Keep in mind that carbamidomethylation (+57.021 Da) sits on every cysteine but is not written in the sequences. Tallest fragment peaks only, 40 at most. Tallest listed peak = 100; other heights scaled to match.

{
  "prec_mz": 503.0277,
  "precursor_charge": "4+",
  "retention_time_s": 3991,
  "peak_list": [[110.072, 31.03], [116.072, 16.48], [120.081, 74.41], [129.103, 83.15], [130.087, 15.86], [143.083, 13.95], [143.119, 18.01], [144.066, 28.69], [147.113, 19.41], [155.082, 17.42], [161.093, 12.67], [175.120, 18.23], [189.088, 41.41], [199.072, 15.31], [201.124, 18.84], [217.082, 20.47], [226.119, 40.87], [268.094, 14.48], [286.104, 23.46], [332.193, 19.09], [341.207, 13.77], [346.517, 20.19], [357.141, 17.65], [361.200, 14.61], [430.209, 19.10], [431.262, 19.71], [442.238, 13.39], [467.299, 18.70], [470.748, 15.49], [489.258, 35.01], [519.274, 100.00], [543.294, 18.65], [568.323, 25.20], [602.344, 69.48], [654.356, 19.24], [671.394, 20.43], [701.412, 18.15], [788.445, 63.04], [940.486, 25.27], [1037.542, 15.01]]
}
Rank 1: KLPQFGISTPGSDLHVNAK - almost certain
Formula: C90H145N25O27 | Calculated mass: 2008.0742 Da | Precursor error: +3.7 ppm | Bonds covered: 10 of 18 | Protein: Neuroblast differentiation-associated protein AHNAK (AHNAK, Q09666)
Fragment assignments: 519.274 y10^2, 129.103 y1-H2O, 120.081 F immonium, 189.088 internal ST, 226.119 internal PQ, 110.072 H immonium, 940.486 y9, 568.323 y5, 671.394 b6, 346.517 y10^3, 431.262 y4, 147.113 y1, 654.356 b6-NH3, 430.209 internal PQFG, 332.193 y3, 201.124 y2-NH3, 467.299 b4, 543.294 internal PQFGI, 357.141 internal PGSD, 155.082 internal PG, 130.087 y1-NH3, 470.748 y9^2, 1037.542 y10, 341.207 y6^2, 442.238 y8^2, 161.093 internal ST-CO

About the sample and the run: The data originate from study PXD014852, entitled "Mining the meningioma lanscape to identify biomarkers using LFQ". Taxonomy: Homo sapiens. Label-free global proteomics of surgically resected meningioma tissue and non-tumor controls (dura and arachnoid mater) from individual patients, analysed by WHO grade and radiological parameters to find prognostic markers. This deposit contains a single run from a meningioma tissue sample. Protease used: trypsin. Data were collected with HCD fragmentation on Q Exactive.